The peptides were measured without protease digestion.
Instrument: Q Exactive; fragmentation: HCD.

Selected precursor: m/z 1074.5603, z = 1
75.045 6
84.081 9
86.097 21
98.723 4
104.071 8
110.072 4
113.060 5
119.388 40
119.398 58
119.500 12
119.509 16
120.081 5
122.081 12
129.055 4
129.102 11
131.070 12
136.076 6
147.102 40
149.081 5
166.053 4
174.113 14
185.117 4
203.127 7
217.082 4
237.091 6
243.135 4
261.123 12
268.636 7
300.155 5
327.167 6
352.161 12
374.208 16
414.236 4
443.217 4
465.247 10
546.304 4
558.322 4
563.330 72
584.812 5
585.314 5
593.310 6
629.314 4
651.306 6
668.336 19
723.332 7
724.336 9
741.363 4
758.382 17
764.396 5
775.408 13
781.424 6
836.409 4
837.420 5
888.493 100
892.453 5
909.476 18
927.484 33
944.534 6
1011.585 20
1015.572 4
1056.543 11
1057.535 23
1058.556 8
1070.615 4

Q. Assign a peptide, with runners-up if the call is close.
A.
1. GEIPDRLQF (high, 99%)

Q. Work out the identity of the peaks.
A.
888.493: y7
563.330: y4
1057.535: precursor-NH3
86.097: immonium L/I
668.336: b6
909.476: b8
758.382: y6-NH3
775.408: y6
1056.543: precursor-H2O
781.424: b7
651.306: b6-NH3
300.155: b3
120.081: immonium F
892.453: b8-NH3
764.396: b7-NH3
243.135: EI internal
546.304: y4-NH3